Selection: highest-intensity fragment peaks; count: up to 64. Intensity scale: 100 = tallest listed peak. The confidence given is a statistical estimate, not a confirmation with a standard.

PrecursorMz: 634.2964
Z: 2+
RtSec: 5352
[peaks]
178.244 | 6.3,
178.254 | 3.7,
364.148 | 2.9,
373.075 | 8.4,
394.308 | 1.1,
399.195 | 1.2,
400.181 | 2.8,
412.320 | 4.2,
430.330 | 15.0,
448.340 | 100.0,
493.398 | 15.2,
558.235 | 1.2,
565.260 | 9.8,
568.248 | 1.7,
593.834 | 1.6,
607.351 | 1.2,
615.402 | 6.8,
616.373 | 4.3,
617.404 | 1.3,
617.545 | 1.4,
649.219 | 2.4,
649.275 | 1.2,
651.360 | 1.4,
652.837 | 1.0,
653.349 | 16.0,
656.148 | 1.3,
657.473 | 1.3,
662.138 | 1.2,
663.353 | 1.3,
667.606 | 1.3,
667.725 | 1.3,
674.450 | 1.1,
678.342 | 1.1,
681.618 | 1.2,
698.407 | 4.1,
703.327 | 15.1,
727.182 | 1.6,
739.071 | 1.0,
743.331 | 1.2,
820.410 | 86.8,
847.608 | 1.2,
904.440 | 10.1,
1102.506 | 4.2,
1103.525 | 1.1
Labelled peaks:
mz,ion
565.260,y5
678.342,y6
904.440,y8
364.148,b3
703.327,b6
1102.506,b10
Possible sequences:
- SEFPEIDGQVF [90%]
PTMs: none | Monoisotopic mass: 1266.5768 Da | Error: +1.1 ppm | Share of listed intensity explained: 12% | Species: Homo sapiens

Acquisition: Sample source (organism): Homo sapiens. Sample details: material: CD34-enriched hematopoietic progenitor cells from mobilized blood; clinical group: benign (no hematological malignancy); extract: HLA class I peptides (W6/32 immunoaffinity); method: nano-LC-MS/MS, Orbitrap Fusion Lumos, CID, positive. Prep note: protease digestion skipped. Fragmentation by CID.